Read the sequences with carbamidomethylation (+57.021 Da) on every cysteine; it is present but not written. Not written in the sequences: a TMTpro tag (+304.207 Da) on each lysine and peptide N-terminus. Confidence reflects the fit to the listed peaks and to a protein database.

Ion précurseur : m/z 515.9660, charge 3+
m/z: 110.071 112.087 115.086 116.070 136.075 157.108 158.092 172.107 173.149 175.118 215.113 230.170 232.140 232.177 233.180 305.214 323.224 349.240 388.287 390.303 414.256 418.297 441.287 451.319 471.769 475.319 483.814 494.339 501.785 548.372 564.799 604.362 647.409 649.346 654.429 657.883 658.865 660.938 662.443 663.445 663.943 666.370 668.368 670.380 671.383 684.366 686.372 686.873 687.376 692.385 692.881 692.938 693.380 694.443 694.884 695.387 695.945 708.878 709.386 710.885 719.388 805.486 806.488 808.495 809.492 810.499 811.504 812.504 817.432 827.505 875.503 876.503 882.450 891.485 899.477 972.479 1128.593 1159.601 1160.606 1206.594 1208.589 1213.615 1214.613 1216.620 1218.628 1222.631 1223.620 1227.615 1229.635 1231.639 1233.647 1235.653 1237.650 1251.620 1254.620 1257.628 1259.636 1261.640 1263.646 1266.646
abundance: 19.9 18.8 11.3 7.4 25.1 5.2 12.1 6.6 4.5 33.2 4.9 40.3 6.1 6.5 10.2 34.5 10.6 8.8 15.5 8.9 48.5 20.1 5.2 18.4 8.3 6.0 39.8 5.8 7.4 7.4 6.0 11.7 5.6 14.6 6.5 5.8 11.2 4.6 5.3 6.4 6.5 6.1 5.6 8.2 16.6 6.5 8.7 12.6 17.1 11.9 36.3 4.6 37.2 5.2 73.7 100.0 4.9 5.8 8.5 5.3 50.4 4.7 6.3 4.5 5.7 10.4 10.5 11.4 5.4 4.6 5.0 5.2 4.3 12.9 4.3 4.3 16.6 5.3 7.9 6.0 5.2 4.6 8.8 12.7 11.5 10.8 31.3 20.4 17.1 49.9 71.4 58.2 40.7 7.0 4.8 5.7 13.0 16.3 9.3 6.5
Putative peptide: IGQ[+0.9840]DYKGR
Certainty: 0.99
Mods: deamidation on Q3 | Precursor error: -3.0 ppm | Cleavages seen: 7 of 7 | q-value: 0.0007 | Measured neutral mass: 1544.876 Da | Residues whose order the peaks leave open: none
Marked peaks:
- 175.118: y1
- 232.140: y2
- 827.505: y4
- 414.256: y4²⁺
- 471.769: y5²⁺
- 1128.593: y7
- 564.799: y7²⁺
- 418.297: b1
- 475.319: b2
- 604.362: b3
- 719.388: b4
- 882.450: b5
- 657.883: b6²⁺
- 157.108: y1-H2O
- 158.092: y1-NH3
- 215.113: y2-NH3
- 647.409: y3-NH3
- 809.492: y4-H2O
- 390.303: a1
- 112.087: R-NH3 immonium
- 136.075: Y immonium
- 305.214: cleaved tag

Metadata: Sample source (organism): Homo sapiens. Proteins were proteolysed with trypsin. Fragmentation was carried out by HCD, with Orbitrap Exploris 480 as the instrument.